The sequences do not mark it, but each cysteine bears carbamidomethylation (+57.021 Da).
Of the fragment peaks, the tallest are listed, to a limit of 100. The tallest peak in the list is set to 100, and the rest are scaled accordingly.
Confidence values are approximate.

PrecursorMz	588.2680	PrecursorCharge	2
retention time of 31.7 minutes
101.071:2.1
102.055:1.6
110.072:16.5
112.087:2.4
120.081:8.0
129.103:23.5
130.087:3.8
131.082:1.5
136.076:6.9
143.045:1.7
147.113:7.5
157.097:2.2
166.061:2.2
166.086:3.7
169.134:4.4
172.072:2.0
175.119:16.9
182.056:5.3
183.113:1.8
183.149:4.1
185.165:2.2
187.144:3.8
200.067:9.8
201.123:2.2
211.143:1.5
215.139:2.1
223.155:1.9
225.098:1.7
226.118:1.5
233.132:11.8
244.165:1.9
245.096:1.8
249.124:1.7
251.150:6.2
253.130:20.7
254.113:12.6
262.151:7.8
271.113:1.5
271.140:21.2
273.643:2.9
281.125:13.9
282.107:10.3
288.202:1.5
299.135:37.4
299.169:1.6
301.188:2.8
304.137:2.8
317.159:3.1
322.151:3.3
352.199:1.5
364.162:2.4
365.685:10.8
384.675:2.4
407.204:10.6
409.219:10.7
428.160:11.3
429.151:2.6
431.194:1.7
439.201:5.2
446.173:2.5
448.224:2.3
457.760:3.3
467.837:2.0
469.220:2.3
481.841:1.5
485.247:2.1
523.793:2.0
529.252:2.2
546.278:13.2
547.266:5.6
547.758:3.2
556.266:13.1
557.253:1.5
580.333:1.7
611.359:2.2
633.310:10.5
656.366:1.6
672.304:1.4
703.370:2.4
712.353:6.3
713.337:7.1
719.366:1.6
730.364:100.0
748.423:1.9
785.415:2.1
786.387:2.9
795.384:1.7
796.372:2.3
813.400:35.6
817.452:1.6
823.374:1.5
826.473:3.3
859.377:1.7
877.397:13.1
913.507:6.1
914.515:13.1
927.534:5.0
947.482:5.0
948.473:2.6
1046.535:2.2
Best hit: (fo)-NGVM(ox)PSHFSR, favoured, 80% / none of these, outside chance, 20%
Measured neutral mass: 1174.521 Da
Matched peaks:
* 730.364 = y6
* 299.135 = b3
* 813.400 = y7-CH4SO
* 129.103 = int(GV-CO)
* 271.140 = a3
* 175.119 = y1
* 110.072 = imm. H
* 281.125 = b3-H2O
* 546.278 = y4
* 877.397 = y7
* 556.266 = precursor-CH4SO^2
* 428.160 = b4-H2O
* 365.685 = y6^2
* 409.219 = y3
* 407.204 = y7-CH4SO^2
* 633.310 = y5
* 282.107 = b3-NH3
* 200.067 = b2
* 120.081 = imm. F
* 262.151 = y2
* 713.337 = y6-NH3
* 712.353 = y6-H2O
* 182.056 = b2-H2O
* 439.201 = y7^2
* 322.151 = int(PSH)
* 317.159 = y5^2
* 446.173 = b4
* 112.087 = imm. R-NH3
* 469.220 = int(PSHF)
* 529.252 = y4-NH3
* 157.097 = int(GV)
* 172.072 = a2
* 245.096 = int(M(ox)P)
* 143.045 = b1
* 431.194 = int(VM(ox)PS)
* 225.098 = int(SH)

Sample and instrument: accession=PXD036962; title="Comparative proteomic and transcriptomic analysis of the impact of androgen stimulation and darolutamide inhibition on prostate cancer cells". organism=Homo sapiens. Conditions of this sample: strain: VCaP; material: prostate cancer cell line. Digestion was done with trypsin. Acquisition: HCD on Q Exactive Plus.